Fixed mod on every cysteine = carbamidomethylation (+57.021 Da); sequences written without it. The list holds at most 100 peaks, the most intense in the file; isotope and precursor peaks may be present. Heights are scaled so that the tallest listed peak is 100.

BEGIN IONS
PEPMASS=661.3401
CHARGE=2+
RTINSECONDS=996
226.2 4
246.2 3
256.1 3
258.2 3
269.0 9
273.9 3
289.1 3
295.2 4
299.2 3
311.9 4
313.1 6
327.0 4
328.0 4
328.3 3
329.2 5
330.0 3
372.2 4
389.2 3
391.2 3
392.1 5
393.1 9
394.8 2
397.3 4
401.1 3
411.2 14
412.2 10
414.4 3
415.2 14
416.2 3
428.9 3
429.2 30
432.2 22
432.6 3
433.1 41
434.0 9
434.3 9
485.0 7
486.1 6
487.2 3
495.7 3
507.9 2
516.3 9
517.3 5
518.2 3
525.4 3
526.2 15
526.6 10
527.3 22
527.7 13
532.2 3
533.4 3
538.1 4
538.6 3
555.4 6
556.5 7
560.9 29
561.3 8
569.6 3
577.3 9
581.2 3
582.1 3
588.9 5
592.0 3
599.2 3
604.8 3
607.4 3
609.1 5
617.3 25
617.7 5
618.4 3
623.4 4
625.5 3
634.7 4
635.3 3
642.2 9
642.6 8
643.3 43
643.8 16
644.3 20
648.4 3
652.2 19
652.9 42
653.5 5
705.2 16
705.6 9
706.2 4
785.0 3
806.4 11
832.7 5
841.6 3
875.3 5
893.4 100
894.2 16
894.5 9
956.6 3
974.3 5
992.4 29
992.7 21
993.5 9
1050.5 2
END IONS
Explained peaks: 289.1 y3, 577.3 y6, 648.4 y7, 705.2 y8, 806.4 y9, 893.4 y10, 992.4 y11, 560.9 y12^2, 429.2 b4, 516.3 b5, 617.3 b6, 313.1 b3-17, 411.2 b4-18, 652.2 p-18^2
Proposed peptide: SNKVSTGASSNAAK
P(correct): 99%
Elemental formula: C52H92N18O22
Intensity explained: 33%
Observed mass: 1320.666 Da
Termini: one end was not made by the enzyme

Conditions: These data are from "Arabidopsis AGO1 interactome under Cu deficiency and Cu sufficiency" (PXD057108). Species: Arabidopsis thaliana. Sample conditions: strain: Col-0; material: seedlings; time: 12 days growth; extract: Strep-Tactin affinity purification of TST-AGO1 complexes. Proteins were cut into peptides with trypsin. Mass spectrometer Orbitrap Fusion, fragmentation CID. Fragment m/z values are accurate only to about 0.5.